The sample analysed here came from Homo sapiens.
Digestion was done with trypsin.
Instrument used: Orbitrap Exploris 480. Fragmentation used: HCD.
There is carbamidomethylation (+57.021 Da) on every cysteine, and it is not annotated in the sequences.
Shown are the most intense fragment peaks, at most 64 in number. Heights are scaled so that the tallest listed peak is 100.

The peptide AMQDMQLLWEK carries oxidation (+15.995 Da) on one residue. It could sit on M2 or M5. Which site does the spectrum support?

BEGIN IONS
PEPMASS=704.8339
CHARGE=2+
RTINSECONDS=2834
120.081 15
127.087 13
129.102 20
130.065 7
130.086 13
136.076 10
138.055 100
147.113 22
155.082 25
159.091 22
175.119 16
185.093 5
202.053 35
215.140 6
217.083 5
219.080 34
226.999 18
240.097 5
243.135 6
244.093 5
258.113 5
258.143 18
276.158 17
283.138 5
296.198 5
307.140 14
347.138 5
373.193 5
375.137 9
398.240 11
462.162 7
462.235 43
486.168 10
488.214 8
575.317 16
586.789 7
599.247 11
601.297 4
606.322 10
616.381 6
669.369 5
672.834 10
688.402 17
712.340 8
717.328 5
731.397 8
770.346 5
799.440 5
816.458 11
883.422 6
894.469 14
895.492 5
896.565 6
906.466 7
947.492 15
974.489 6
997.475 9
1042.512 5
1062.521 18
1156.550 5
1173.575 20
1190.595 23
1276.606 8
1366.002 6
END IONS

The modified site is M2, giving AM(ox)QDMQLLWEK. What is seen for b2 at 219.080, y8 at 1062.521 and y9 at 1190.595 fits M2 and does not fit M5.

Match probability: 0.99
Fragment ions: 129.102 y1-H2O | 130.086 y1-NH3 | 147.113 y1 | 155.082 b2-CH4SO | 159.091 Imm-W | 219.080 b2 | 258.143 y2-H2O | 276.158 y2 | 283.138 b3-CH4SO | 347.138 b3 | 462.162 b4 | 462.235 y3 | 488.214 int(DMQL) | 575.317 y4 | 586.789 y9-H2O 2+ | 672.834 precursor-CH4SO 2+ | 688.402 y5 | 770.346 b7-CH4SO | 799.440 y6-NH3 | 816.458 y6 | 947.492 y7 | 1062.521 y8 | 1173.575 y9-NH3 | 1190.595 y9